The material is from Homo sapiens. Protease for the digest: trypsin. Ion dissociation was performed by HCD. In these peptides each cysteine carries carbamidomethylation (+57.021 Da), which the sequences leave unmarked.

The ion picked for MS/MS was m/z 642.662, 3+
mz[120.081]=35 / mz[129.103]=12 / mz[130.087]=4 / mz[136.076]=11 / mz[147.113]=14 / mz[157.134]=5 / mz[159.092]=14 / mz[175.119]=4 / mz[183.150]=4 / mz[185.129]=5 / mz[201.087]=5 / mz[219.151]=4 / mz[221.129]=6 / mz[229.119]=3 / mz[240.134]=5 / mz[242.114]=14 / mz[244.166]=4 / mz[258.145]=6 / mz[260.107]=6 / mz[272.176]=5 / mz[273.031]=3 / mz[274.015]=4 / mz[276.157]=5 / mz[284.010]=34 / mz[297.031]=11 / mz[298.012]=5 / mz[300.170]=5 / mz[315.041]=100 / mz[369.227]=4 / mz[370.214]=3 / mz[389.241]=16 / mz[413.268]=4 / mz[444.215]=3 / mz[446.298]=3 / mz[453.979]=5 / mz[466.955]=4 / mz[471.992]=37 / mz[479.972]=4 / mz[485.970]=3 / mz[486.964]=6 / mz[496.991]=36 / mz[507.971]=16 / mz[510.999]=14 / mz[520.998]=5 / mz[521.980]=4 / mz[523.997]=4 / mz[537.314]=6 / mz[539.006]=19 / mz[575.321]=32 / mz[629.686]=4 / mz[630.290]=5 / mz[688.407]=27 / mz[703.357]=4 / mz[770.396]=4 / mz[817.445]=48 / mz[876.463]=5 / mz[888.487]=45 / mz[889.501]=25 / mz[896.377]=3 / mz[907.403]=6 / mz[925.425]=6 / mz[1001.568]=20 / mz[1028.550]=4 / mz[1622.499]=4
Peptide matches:
1. ASTFASTMQLAELWLEK [very strong, 99%]
Modified residues: none | Intensity explained: 39% | Backbone bonds with an ion: 8 of 16 | Taxon: Homo sapiens
Marked peaks:
mz[120.081]=35 immonium F / mz[129.103]=12 y1-H2O / mz[130.087]=4 y1-NH3 / mz[136.076]=11 ? / mz[147.113]=14 y1 / mz[157.134]=5 ? / mz[159.092]=14 immonium W / mz[175.119]=4 ? / mz[183.150]=4 ? / mz[185.129]=5 ? / mz[201.087]=5 ? / mz[219.151]=4 ? / mz[221.129]=6 ? / mz[229.119]=3 ? / mz[240.134]=5 ? / mz[242.114]=14 b3-H2O / mz[244.166]=4 ? / mz[258.145]=6 y2-H2O / mz[260.107]=6 ? / mz[272.176]=5 ? / mz[273.031]=3 ? / mz[274.015]=4 ? / mz[276.157]=5 y2 / mz[284.010]=34 ? / mz[297.031]=11 ? / mz[298.012]=5 ? / mz[300.170]=5 ? / mz[315.041]=100 ? / mz[369.227]=4 ? / mz[370.214]=3 ? / mz[389.241]=16 y3 / mz[413.268]=4 ? / mz[444.215]=3 ? / mz[446.298]=3 ? / mz[453.979]=5 ? / mz[466.955]=4 ? / mz[471.992]=37 ? / mz[479.972]=4 ? / mz[485.970]=3 ? / mz[486.964]=6 ? / mz[496.991]=36 ? / mz[507.971]=16 ? / mz[510.999]=14 ? / mz[520.998]=5 ? / mz[521.980]=4 ? / mz[523.997]=4 ? / mz[537.314]=6 ? / mz[539.006]=19 ? / mz[575.321]=32 y4 / mz[629.686]=4 ? / mz[630.290]=5 ? / mz[688.407]=27 y5 / mz[703.357]=4 ? / mz[770.396]=4 ? / mz[817.445]=48 y6 / mz[876.463]=5 ? / mz[888.487]=45 y7 / mz[889.501]=25 ? / mz[896.377]=3 ? / mz[907.403]=6 b9-H2O / mz[925.425]=6 ? / mz[1001.568]=20 y8 / mz[1028.550]=4 ? / mz[1622.499]=4 ?